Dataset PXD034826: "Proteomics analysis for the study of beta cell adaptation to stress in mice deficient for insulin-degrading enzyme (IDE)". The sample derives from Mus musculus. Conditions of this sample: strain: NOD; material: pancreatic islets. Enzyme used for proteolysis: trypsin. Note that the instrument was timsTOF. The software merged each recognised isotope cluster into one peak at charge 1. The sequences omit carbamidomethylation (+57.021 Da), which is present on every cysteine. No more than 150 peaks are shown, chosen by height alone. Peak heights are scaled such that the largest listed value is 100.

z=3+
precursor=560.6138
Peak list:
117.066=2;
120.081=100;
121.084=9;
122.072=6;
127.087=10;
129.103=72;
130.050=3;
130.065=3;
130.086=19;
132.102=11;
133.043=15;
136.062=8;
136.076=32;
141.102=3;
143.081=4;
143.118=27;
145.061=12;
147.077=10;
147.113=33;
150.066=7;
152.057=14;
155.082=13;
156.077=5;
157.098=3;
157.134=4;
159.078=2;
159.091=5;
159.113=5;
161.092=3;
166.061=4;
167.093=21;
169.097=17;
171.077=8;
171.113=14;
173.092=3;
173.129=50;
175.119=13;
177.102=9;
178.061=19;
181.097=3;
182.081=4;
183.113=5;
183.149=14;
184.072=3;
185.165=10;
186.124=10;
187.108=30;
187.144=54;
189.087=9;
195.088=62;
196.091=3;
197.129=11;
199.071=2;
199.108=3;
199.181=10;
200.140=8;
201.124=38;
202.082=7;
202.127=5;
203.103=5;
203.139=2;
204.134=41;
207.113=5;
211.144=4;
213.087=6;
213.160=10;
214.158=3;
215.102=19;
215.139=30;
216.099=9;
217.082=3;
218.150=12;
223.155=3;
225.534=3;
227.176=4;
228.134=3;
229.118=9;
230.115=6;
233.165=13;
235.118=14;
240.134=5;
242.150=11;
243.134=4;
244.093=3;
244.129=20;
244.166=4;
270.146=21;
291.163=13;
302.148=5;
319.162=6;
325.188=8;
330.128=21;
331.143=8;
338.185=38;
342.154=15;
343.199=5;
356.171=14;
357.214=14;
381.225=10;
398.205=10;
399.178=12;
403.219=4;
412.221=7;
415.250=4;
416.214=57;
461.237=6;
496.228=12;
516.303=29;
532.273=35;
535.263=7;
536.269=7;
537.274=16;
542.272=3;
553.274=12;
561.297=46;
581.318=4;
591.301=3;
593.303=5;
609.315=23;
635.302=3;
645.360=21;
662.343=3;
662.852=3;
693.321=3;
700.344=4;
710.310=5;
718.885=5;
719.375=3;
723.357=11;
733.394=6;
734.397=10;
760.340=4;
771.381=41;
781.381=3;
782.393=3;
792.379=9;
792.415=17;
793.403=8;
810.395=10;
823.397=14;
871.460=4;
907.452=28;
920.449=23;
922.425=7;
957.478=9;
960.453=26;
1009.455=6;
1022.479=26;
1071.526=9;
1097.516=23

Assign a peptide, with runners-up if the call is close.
{"GHFGPINSVAFHPDGK": "99%"}

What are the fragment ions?
147.113 [y1]; 204.134 [y2]; 319.162 [y3]; 416.214 [y4]; 553.274 [y5]; 700.344 [y6]; 771.381 [y7]; 957.478 [y9]; 1071.526 [y10]; 536.269 [y10(2+)]; 195.088 [b2]; 342.154 [b3]; 399.178 [b4]; 496.228 [b5]; 609.315 [b6]; 723.357 [b7]; 810.395 [b8]; 129.103 [y1-H2O]; 130.086 [y1-NH3]; 186.124 [y2-H2O]; 187.108 [y2-NH3]; 398.205 [y4-H2O]; 535.263 [y5-H2O]; 591.301 [b6-H2O]; 792.379 [b8-H2O]; 167.093 [a2]; 581.318 [a6]; 782.393 [a8]; 302.148 [int(FGP)]; 325.188 [int(PIN)]; 356.171 [int(AFH)]; 412.221 [int(PINS)]; 120.081 [immonium F]; 121.084 [immonium F isotope]; 196.091 [b2 isotope]

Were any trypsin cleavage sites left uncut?
None were missed.

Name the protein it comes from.
Eukaryotic translation initiation factor 3 subunit I (Eif3i, Q9QZD9), residues 283 to 298.

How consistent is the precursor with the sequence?
The theoretical m/z is 560.6145, which gives an error of -1.2 ppm.

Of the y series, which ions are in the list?
y1, y2, y3, y4, y5, y6, y7, y9 and y10.